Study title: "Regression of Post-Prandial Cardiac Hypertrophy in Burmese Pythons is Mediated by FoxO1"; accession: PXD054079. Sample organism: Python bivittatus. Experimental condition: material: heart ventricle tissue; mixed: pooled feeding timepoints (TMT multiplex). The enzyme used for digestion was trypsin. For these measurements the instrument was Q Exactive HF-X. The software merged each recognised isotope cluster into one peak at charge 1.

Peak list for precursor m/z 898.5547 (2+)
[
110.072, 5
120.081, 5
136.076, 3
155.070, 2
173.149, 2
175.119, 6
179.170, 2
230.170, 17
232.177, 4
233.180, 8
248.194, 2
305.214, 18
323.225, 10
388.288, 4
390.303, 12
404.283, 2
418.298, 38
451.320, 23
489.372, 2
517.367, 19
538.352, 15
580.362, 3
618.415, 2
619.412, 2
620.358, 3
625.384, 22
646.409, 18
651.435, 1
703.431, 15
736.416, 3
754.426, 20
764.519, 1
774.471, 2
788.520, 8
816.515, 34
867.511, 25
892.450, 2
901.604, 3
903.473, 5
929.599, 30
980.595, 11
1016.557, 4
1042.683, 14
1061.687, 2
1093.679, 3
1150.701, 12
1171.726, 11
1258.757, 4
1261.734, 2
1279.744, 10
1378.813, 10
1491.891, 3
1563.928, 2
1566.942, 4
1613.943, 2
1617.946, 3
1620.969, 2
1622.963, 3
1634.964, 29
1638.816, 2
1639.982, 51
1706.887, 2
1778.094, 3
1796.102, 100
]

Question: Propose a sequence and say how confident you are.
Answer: [TMTpro]-LVEGLIIESSK[TMTpro] (near certain)

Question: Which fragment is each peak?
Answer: 451.320 y1, 538.352 y2, 625.384 y3, 754.426 y4, 867.511 y5, 980.595 y6, 1093.679 y7, 1150.701 y8, 1279.744 y9, 1378.813 y10, 418.298 b1, 517.367 b2, 646.409 b3, 703.431 b4, 816.515 b5, 929.599 b6, 1042.683 b7, 1171.726 b8, 1258.757 b9, 736.416 y4-H2O, 1261.734 y9-H2O, 390.303 a1, 489.372 a2, 618.415 a3, 788.520 a5, 901.604 a6, 1796.102 precursor, 305.214 cleaved tag

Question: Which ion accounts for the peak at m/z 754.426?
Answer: At m/z 754.426: y4, corresponding to the last 4 residues (ESSK), charge 1+.

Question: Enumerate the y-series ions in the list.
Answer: y1, y2, y3, y4, y5, y6, y7, y8, y9 and y10.

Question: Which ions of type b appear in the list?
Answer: b1, b2, b3, b4, b5, b6, b7, b8 and b9.